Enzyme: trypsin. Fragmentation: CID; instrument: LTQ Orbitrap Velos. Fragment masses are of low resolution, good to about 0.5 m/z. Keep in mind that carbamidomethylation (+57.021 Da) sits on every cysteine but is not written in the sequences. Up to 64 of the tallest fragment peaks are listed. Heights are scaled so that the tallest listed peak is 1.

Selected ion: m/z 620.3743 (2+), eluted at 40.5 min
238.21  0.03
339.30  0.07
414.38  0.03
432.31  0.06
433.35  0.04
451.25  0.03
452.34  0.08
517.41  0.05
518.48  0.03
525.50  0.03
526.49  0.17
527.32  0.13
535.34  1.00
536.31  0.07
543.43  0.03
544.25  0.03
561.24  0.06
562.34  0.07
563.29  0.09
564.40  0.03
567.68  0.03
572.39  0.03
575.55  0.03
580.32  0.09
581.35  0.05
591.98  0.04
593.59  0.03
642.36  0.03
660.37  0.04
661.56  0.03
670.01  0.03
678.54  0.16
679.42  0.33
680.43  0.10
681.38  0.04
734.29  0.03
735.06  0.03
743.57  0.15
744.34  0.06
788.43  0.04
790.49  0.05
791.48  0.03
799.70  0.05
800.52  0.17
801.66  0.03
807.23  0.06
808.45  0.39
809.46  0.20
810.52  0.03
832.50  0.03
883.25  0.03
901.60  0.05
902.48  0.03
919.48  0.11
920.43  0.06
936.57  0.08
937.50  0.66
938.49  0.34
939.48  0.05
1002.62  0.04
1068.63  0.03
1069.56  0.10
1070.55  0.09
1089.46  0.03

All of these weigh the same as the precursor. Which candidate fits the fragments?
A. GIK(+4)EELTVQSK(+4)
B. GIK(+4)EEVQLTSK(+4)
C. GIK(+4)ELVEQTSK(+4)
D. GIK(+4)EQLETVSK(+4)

Answer B: GIK(+4)EEVQLTSK(+4). Matching b and y ions: 11 for A, 18 for B, 12 for C and 12 for D.

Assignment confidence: confident
Peak annotations:
* 238.21 = y2
* 339.30 = y3
* 414.38 = b4-H2O
* 432.31 = b4
* 452.34 = y4
* 526.49 = y9-H2O²⁺
* 535.34 = y9²⁺
* 544.25 = b5-NH3
* 561.24 = b5
* 562.34 = y5-H2O
* 563.29 = y5-NH3
* 564.40 = y5-NH3 isotope
* 580.32 = y5
* 642.36 = b6-H2O
* 660.37 = b6
* 679.42 = y6
* 680.43 = y6 isotope
* 788.43 = b7
* 790.49 = y7-H2O
* 808.45 = y7
* 809.46 = y7 isotope
* 901.60 = b8
* 902.48 = b8 isotope
* 919.48 = y8-H2O
* 937.50 = y8
* 938.49 = y8 isotope
* 1002.62 = b9
* 1069.56 = y9